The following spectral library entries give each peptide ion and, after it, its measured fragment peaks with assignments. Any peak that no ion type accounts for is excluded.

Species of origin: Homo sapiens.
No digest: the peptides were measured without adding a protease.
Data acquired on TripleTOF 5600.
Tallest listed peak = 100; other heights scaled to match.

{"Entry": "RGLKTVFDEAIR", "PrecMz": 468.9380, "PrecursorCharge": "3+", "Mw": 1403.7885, "msms": [[120.083,4,"immonium F"],[299.214,3,"a3"],[327.210,3,"b3"],[359.252,2,"y3"],[438.276,2,"b4-NH3"],[455.313,8,"b4"],[459.260,3,"b8++"],[462.932,2,"precursor-H2O+++"],[488.290,9,"y4"],[538.340,3,"b5-H2O"],[603.315,12,"y5"],[637.407,3,"b6-H2O"],[750.383,25,"y6"],[849.465,4,"y7"],[900.493,3,"b8-NH3"],[950.499,3,"y8"],[1404.807,100,"precursor"]]}
Est. probability: 99%

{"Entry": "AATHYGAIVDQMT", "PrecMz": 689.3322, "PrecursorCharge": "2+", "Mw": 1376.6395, "msms": [[104.052,23,"immonium M"],[110.073,23,"immonium H"],[251.108,42,"y2"],[343.161,25,"VDQ internal"],[381.194,29,"b4"],[544.251,27,"b5"],[601.280,23,"b6"],[672.309,26,"b7"],[785.395,100,"b8"],[884.457,57,"b9"],[999.496,37,"b10"],[1127.548,64,"b11"]]}
Est. probability: 99%

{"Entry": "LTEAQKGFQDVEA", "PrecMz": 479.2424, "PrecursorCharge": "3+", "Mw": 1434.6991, "msms": [[201.089,37,"y2-H2O"],[215.140,26,"b2"],[219.104,17,"y2"],[415.222,17,"b4"],[543.284,24,"b5"],[559.787,73,"b10++"],[609.311,40,"b11++"],[857.424,10,"b8-H2O"],[875.446,10,"b8"],[1003.496,35,"b9"],[1100.533,29,"b10-H2O"],[1101.490,15,"b10-NH3"],[1118.556,52,"b10"],[1189.616,23,"a11"],[1200.644,16,"b11-NH3"],[1217.627,11,"b11"],[1346.655,100,"b12"]]}
Est. probability: 99%